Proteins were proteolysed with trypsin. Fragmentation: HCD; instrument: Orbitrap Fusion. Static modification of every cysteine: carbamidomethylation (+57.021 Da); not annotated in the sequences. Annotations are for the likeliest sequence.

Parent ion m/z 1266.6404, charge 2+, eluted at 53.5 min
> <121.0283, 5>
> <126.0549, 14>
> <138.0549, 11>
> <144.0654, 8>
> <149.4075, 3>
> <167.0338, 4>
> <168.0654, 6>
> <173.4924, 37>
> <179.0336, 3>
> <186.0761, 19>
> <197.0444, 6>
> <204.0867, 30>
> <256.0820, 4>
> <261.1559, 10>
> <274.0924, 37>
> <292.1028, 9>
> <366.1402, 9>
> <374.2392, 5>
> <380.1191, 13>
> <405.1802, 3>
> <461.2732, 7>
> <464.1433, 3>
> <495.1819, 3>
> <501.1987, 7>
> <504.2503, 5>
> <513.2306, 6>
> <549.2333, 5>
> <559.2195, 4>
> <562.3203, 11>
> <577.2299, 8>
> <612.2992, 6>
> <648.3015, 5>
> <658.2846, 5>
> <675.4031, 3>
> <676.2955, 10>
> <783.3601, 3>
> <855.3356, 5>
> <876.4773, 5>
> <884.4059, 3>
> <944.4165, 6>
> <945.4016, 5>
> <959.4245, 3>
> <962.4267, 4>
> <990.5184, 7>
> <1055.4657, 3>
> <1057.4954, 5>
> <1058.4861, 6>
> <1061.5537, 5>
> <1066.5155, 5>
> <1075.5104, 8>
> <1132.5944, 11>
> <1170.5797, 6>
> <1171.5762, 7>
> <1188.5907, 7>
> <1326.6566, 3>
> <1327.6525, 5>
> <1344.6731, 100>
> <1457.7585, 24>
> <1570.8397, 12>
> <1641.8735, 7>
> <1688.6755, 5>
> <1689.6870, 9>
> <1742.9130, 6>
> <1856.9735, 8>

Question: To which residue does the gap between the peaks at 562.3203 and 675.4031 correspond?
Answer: The residue matching the gap of 113.0828 is leucine or isoleucine (L/I), residue mass 113.0841.

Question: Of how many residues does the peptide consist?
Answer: Its length is 26 residues.

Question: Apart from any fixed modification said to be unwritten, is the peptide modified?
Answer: Yes. The peptide carries the following: oxidation on M5.

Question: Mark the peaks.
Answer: 261.1559 (y3) | 374.2392 (y4) | 461.2732 (y5) | 562.3203 (y6) | 675.4031 (y7) | 876.4773 (y9) | 990.5184 (y10) | 1061.5537 (y11) | 1132.5944 (y12) | 1344.6731 (y14) | 1457.7585 (y15) | 1570.8397 (y16) | 1641.8735 (y17) | 1742.9130 (y18) | 1856.9735 (y19) | 464.1433 (b5) | 577.2299 (b6) | 676.2955 (b7) | 962.4267 (b10) | 1075.5104 (b11) | 1188.5907 (b12) | 1326.6566 (y14-H2O) | 1327.6525 (y14-NH3) | 513.2306 (b6-CH4SO) | 559.2195 (b6-H2O) | 612.2992 (b7-CH4SO) | 658.2846 (b7-H2O) | 944.4165 (b10-H2O) | 945.4016 (b10-NH3) | 1057.4954 (b11-H2O) | 1058.4861 (b11-NH3) | 1170.5797 (b12-H2O) | 1171.5762 (b12-NH3) | 549.2333 (a6) | 648.3015 (a7) | 405.1802 (int. SGM[Oxidation]L)

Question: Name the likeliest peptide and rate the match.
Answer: GDSGM[Oxidation]LVNTALLPDAANSNITSIGGK
Posterior probability: 99%

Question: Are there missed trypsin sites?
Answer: Missed cleavages: none.

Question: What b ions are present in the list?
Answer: b5, b6, b7, b10, b11 and b12.

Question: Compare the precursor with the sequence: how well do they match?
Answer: The computed m/z is 1266.6341; the error is therefore +4.9 ppm.

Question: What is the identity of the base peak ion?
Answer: The peak at m/z 1344.6731 is assigned to y14, which represents the last 14 residues (PDAANSNITSIGGK), charge 1+.